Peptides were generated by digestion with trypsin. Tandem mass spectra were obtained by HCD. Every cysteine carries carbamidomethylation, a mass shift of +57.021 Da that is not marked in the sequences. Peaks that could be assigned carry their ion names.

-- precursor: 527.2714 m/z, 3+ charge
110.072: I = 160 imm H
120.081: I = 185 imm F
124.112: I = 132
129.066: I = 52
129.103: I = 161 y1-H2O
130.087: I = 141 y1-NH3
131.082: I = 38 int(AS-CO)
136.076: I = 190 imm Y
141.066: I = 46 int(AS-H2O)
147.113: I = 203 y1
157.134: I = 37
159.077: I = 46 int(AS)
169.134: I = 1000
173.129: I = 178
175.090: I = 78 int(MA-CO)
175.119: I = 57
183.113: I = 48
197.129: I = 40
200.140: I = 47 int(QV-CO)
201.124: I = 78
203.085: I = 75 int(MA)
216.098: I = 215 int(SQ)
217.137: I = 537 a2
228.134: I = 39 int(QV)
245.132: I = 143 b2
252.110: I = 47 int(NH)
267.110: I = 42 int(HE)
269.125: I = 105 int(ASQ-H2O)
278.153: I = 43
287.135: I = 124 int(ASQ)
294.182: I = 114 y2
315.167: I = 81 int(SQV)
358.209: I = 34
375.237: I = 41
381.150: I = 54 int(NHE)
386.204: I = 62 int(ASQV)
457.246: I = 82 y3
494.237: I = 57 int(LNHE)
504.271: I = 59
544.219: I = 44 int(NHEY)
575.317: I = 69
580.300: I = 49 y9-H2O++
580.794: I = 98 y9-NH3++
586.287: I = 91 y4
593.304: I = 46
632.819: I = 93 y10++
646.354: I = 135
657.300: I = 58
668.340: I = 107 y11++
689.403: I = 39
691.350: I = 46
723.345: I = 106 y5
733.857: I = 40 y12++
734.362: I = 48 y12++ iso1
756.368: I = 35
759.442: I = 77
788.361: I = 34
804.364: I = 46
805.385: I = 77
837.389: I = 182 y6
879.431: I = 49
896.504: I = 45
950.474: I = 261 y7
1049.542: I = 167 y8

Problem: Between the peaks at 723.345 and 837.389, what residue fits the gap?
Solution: They sit 114.044 apart, and that matches asparagine (N) (residue mass 114.043).

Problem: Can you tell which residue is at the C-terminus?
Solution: Lysine, K.

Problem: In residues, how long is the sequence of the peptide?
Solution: 13 residues long.

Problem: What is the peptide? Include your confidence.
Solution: LMASQVLNHEYFK (0.99)

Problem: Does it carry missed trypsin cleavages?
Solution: No missed cleavages.